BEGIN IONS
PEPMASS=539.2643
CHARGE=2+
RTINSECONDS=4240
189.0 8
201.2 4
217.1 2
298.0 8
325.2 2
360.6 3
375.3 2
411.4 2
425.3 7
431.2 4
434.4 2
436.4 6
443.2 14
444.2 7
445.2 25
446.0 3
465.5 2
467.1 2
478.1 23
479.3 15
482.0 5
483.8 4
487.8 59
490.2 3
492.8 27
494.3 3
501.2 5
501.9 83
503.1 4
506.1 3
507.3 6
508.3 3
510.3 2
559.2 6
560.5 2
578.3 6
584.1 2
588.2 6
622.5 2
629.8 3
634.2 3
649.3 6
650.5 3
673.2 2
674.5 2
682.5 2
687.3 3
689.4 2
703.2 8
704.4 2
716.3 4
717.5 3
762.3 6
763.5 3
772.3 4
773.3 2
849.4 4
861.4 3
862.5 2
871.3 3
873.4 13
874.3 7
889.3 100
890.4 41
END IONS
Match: DTVKGSDWLG [almost certain]
PTMs: none | Elemental formula: C47H72N12O17 | Monoisotopic mass: 1076.5138 Da | Cleavages seen: 8 of 9 | Protein match: Probable succinate dehydrogenase [ubiquinone] flavoprotein subunit, mitochondrial (sdh1, Q9UTJ7) | Position in protein: 118-127 | Precursor neutral mass: 1076.514 Da | Stretches of unproven order: D1-T2
Identified fragments:
| m/z | ion |
|---|---|
| 889.3 | b8 |
| 501.9 | b9++ |
| 890.4 | b8 M+1 |
| 492.8 | b9-H2O++ |
| 445.2 | b8++ |
| 703.2 | b7 |
| 298.0 | b3-H2O |
| 444.2 | b4 |
| 762.3 | y7 |
| 559.2 | y5-H2O |
| 588.2 | b6 |
| 501.2 | b5 |
| 871.3 | b8-H2O |
| 634.2 | y6 |
| 861.4 | y8 |
| 490.2 | y4 |
| 704.4 | b7 M+1 |
| 217.1 | b2 |
| 862.5 | y8 M+1 |
| 375.3 | y3 |

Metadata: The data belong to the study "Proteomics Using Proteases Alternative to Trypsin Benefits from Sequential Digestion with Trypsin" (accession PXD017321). The origin of the sample is Schizosaccharomyces pombe OY26. Sample conditions: strain: oy26; material: whole cell lysate; extract: in-gel digest with AspN. The proteins were cleaved with Asp-N. Fragment spectra were generated by CID and measured on LTQ Orbitrap Elite. Fragment m/z values are accurate only to about 0.5.